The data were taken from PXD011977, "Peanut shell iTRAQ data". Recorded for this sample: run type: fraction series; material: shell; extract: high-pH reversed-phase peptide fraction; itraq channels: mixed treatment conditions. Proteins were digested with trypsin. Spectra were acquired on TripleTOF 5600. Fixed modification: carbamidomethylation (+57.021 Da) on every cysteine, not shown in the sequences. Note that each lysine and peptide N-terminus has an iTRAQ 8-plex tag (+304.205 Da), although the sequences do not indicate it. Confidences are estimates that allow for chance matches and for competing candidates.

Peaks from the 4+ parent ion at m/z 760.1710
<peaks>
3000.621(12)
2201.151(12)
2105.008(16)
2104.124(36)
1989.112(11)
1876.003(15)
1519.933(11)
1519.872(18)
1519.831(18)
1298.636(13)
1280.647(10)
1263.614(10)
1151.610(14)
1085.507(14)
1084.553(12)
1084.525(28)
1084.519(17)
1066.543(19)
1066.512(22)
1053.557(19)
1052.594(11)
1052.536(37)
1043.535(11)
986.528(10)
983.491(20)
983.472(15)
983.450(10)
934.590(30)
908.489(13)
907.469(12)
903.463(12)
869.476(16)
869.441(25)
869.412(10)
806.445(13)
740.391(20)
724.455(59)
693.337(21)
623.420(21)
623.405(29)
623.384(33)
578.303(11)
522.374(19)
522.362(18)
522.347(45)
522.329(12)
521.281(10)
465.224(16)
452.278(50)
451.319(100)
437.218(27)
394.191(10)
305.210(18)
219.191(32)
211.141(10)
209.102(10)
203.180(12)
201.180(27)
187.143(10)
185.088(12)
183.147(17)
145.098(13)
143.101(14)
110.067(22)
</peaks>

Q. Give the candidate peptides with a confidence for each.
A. FSSNENTLTLGAQHALDPLTTAK - almost certain, 99%

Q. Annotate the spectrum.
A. {"int. HALD": 437.218, "y1": 451.319, "b1": 452.278, "y2": 522.362, "y3": 623.405, "y4": 724.455, "b4": 740.391, "b5": 869.441, "y6": 934.590, "b6": 983.472, "b17-H2O++": 1043.535, "b17++": 1052.536, "b7-H2O": 1066.512, "b7": 1084.519, "b9-H2O": 1280.647, "b9": 1298.636, "b18": 2201.151}

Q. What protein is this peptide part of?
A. Mitochondrial outer membrane protein porin (Ahy_B04g073346, A0A444ZQB7), residues 206 to 228; it is shared, with other genes numbering 1.

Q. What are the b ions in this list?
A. b1, b4, b5, b6, b7, b9, b17 and b18.